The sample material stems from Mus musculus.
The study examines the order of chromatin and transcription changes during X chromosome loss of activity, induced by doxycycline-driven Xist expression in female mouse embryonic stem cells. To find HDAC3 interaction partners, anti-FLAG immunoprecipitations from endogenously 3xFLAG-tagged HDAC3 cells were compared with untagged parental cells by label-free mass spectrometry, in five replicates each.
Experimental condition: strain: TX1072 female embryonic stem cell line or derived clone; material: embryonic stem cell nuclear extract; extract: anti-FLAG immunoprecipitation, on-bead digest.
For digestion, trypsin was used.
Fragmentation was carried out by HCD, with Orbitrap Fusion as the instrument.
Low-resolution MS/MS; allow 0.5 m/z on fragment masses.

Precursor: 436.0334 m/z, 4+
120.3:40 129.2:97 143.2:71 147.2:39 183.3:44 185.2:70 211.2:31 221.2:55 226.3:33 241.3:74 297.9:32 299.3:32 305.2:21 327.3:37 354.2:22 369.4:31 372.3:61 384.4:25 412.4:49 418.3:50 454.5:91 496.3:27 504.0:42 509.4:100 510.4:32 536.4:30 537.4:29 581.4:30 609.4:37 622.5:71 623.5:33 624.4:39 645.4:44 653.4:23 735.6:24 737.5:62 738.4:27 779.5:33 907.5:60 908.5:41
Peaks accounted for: y1 +K (147.2), y3 +PK (372.3), y5 +DH (624.4), y6 +L (737.5), y6^2 (369.4), y8 +GL (907.5), y8^2 (454.5), y9^2 +V (504.0), b3 +LKG (299.3), b4 +I (412.4), b6 +PI (622.5), b7 +L (735.6), y3-H2O (354.2), a4 (384.4), y4 or b5 (509.4), b6 M+1 (623.5), y6 M+1 (738.4), y8 M+1 (908.5)
Shortlist:
#1 LKGIPILVGLLDHPKK (99%)
PTMs: none; Molecular formula: C83H145N21O19; Calculated monoisotopic mass: 1740.1026 Da; Observed mass: 1740.104 Da; Stretches of unproven order: L1-G3, P5-I6, G9-L10, D12-H13, P14-K15